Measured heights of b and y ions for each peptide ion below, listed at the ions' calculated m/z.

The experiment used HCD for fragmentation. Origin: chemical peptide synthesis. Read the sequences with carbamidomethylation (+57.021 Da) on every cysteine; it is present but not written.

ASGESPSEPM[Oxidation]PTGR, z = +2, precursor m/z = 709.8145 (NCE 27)
mz 159.0764 abundance 5 ann b2+
mz 175.1190 abundance 2 ann y1+
mz 216.0979 abundance 3 ann b3+
mz 232.1404 abundance 5 ann y2+
mz 345.1405 abundance 11 ann b4+
mz 430.2408 abundance 24 ann y4+
mz 432.1725 abundance 20 ann b5+
mz 494.2318 abundance 57 ann y9++
mz 529.2253 abundance 4 ann b6+
mz 537.7479 abundance 31 ann y10++
mz 577.2762 abundance 2 ann y5+
mz 602.2692 abundance 1 ann y11++
mz 616.2573 abundance 2 ann b7+
mz 630.7799 abundance 7 ann y12++
mz 674.3290 abundance 71 ann y6+
mz 745.2999 abundance 14 ann b8+
mz 803.3716 abundance 9 ann y7+
mz 890.4036 abundance 14 ann y8+
mz 987.4564 abundance 100 ann y9+
mz 989.3881 abundance 7 ann b10+
mz 1074.4884 abundance 31 ann y10+
mz 1203.5310 abundance 1 ann y11+
mz 1244.5100 abundance 1 ann b13+
mz 1260.5525 abundance 2 ann y12+

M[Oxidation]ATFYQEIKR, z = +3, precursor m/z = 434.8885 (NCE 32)
mz 175.1190 abundance 52 ann y1+
mz 208.6526 abundance 19 ann y3++
mz 219.0798 abundance 22 ann b2+
mz 273.1739 abundance 2 ann y4++
mz 303.2139 abundance 46 ann y2+
mz 320.1275 abundance 4 ann b3+
mz 337.2032 abundance 11 ann y5++
mz 416.2980 abundance 57 ann y3+
mz 418.7349 abundance 60 ann y6++
mz 467.1959 abundance 3 ann b4+
mz 492.2691 abundance 28 ann y7++
mz 542.7929 abundance 14 ann y8++
mz 545.3406 abundance 100 ann y4+
mz 578.3115 abundance 6 ann y9++
mz 630.2592 abundance 1 ann b5+
mz 673.3992 abundance 75 ann y5+
mz 836.4625 abundance 68 ann y6+
mz 983.5309 abundance 12 ann y7+

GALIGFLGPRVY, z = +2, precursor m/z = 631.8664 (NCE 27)
mz 129.0659 abundance 1 ann b2+
mz 182.0812 abundance 3 ann y1+
mz 242.1499 abundance 79 ann b3+
mz 281.1496 abundance 2 ann y2+
mz 355.2340 abundance 15 ann b4+
mz 412.2554 abundance 7 ann b5+
mz 491.7953 abundance 2 ann b10++
mz 511.2951 abundance 10 ann y9++
mz 534.3035 abundance 24 ann y4+
mz 559.3239 abundance 21 ann b6+
mz 567.8372 abundance 4 ann y10++
mz 591.3250 abundance 80 ann y5+
mz 672.4079 abundance 8 ann b7+
mz 704.4090 abundance 33 ann y6+
mz 729.4294 abundance 3 ann b8+
mz 851.4774 abundance 21 ann y7+
mz 908.4988 abundance 100 ann y8+
mz 982.5833 abundance 2 ann b10+
mz 1021.5829 abundance 19 ann y9+
mz 1134.6670 abundance 2 ann y10+

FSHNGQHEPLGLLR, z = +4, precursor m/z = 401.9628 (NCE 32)
mz 175.1190 abundance 29 ann y1+
mz 201.1472 abundance 3 ann y3++
mz 235.1077 abundance 3 ann b2+
mz 288.2030 abundance 57 ann y2+
mz 313.1352 abundance 5 ann b8+++
mz 334.7263 abundance 3 ann y6++
mz 336.1484 abundance 3 ann b6++
mz 345.4861 abundance 6 ann b9+++
mz 372.1666 abundance 6 ann b3+
mz 401.2871 abundance 20 ann y3+
mz 404.6779 abundance 23 ann b7++
mz 458.3085 abundance 100 ann y4+
mz 469.1992 abundance 36 ann b8++
mz 486.2096 abundance 3 ann b4+
mz 517.7256 abundance 25 ann b9++
mz 543.2310 abundance 2 ann b5+
mz 571.3926 abundance 8 ann y5+
mz 574.2676 abundance 3 ann b10++
mz 602.7783 abundance 3 ann b11++
mz 668.4454 abundance 17 ann y6+
mz 671.2896 abundance 8 ann b6+
mz 797.4880 abundance 2 ann y7+
mz 808.3485 abundance 5 ann b7+
mz 937.3911 abundance 7 ann b8+

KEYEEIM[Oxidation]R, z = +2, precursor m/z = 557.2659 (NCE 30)
mz 175.1190 abundance 18 ann y1+
mz 258.1448 abundance 15 ann b2+
mz 322.1544 abundance 5 ann y2+
mz 421.2082 abundance 10 ann b3+
mz 435.2384 abundance 13 ann y3+
mz 550.2507 abundance 4 ann b4+
mz 564.2810 abundance 20 ann y4+
mz 679.2933 abundance 4 ann b5+
mz 693.3236 abundance 23 ann y5+
mz 792.3774 abundance 100 ann b6+
mz 856.3869 abundance 94 ann y6+
mz 939.4128 abundance 1 ann b7+
mz 985.4295 abundance 66 ann y7+

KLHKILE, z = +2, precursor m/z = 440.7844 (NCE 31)
mz 148.0604 abundance 77 ann y1+
mz 242.1863 abundance 32 ann b2+
mz 261.1445 abundance 74 ann y2+
mz 310.7158 abundance 23 ann b5++
mz 320.1949 abundance 28 ann y5++
mz 367.2578 abundance 67 ann b6++
mz 379.2452 abundance 100 ann b3+
mz 502.3235 abundance 49 ann y4+
mz 507.3402 abundance 32 ann b4+
mz 620.4243 abundance 44 ann b5+
mz 639.3824 abundance 56 ann y5+
mz 752.4665 abundance 30 ann y6+

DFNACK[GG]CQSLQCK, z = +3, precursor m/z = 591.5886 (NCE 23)
mz 147.1128 abundance 3 ann y1+
mz 263.1026 abundance 18 ann b2+
mz 307.1435 abundance 8 ann y2+
mz 377.1456 abundance 12 ann b3+
mz 435.2020 abundance 7 ann y3+
mz 448.1827 abundance 7 ann b4+
mz 462.2073 abundance 7 ann y7++
mz 505.6946 abundance 3 ann b7++
mz 548.2861 abundance 10 ann y4+
mz 569.7239 abundance 3 ann b8++
mz 583.2762 abundance 15 ann y8++
mz 608.2133 abundance 3 ann b5+
mz 635.3181 abundance 26 ann y5+
mz 663.2916 abundance 35 ann y9++
mz 698.8101 abundance 47 ann y10++
mz 755.8316 abundance 100 ann y11++
mz 763.3767 abundance 14 ann y6+
mz 850.3512 abundance 3 ann b6+
mz 923.4073 abundance 9 ann y7+

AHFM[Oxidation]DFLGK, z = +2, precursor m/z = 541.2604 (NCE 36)
mz 147.1128 abundance 20 ann y1+
mz 204.1343 abundance 52 ann y2+
mz 209.1033 abundance 100 ann b2+
mz 252.1072 abundance 2 ann b4++
mz 309.6207 abundance 2 ann b5++
mz 317.2183 abundance 14 ann y3+
mz 356.1717 abundance 20 ann b3+
mz 437.2124 abundance 2 ann y7++
mz 464.2867 abundance 14 ann y4+
mz 503.2071 abundance 5 ann b4+
mz 505.7419 abundance 9 ann y8++
mz 579.3137 abundance 7 ann y5+
mz 618.2341 abundance 17 ann b5+
mz 726.3491 abundance 5 ann y6+
mz 765.3025 abundance 11 ann b6+
mz 873.4175 abundance 14 ann y7+
mz 878.3865 abundance 2 ann b7+

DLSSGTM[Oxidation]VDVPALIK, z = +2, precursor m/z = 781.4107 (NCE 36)
mz 147.1128 abundance 22 ann y1+
mz 229.1183 abundance 38 ann b2+
mz 260.1969 abundance 24 ann y2+
mz 316.1503 abundance 9 ann b3+
mz 373.2809 abundance 13 ann y3+
mz 444.3181 abundance 5 ann y4+
mz 501.2886 abundance 2 ann y9++
mz 541.3708 abundance 100 ann y5+
mz 640.4392 abundance 23 ann y6+
mz 755.4662 abundance 26 ann y7+
mz 854.5346 abundance 18 ann y8+
mz 1001.5700 abundance 4 ann y9+
mz 1102.6177 abundance 1 ann y10+
mz 1159.6392 abundance 2 ann y11+

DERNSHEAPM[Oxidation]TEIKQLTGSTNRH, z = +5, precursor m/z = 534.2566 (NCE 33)
mz 156.0768 abundance 45 ann y1+
mz 201.0926 abundance 2 ann b3++
mz 213.6140 abundance 4 ann y3++
mz 264.1379 abundance 19 ann y4++
mz 307.6539 abundance 17 ann y5++
mz 312.1779 abundance 6 ann y2+
mz 313.8020 abundance 1 ann b8+++
mz 336.1646 abundance 18 ann y6++
mz 346.1529 abundance 6 ann b9+++
mz 370.1595 abundance 29 ann b6++
mz 381.2073 abundance 7 ann y10+++
mz 386.6884 abundance 14 ann y7++
mz 395.1647 abundance 6 ann b10+++
mz 401.1779 abundance 2 ann b3+
mz 418.9019 abundance 9 ann y11+++
mz 426.2208 abundance 28 ann y3+
mz 428.8473 abundance 3 ann b11+++
mz 434.6808 abundance 58 ann b7++
mz 443.2305 abundance 7 ann y8++
mz 470.1994 abundance 100 ann b8++
mz 507.2598 abundance 9 ann y9++
mz 515.2208 abundance 3 ann b4+
mz 518.7258 abundance 14 ann b9++
mz 527.2685 abundance 37 ann y4+
mz 552.2545 abundance 1 ann b14+++
mz 571.3073 abundance 20 ann y10++
mz 576.9614 abundance 14 ann y15+++
mz 592.2435 abundance 17 ann b10++
mz 594.9407 abundance 10 ann b15+++
mz 600.6404 abundance 2 ann y16+++
mz 602.2529 abundance 10 ann b5+
mz 614.3005 abundance 14 ann y5+
mz 627.8493 abundance 7 ann y11++
mz 632.6354 abundance 4 ann b16+++
mz 642.7673 abundance 5 ann b11++
mz 671.3220 abundance 37 ann y6+
mz 692.3706 abundance 2 ann y12++
mz 707.2886 abundance 15 ann b12++
mz 739.3118 abundance 6 ann b6+
mz 742.8944 abundance 4 ann y13++
mz 763.8306 abundance 9 ann b13++
mz 772.3696 abundance 17 ann y7+
mz 816.4121 abundance 1 ann y14++
mz 827.8781 abundance 5 ann b14++
mz 864.9385 abundance 1 ann y15++
mz 868.3544 abundance 5 ann b7+
mz 885.4537 abundance 5 ann y8+
mz 939.3915 abundance 13 ann b8+
mz 1013.5123 abundance 3 ann y9+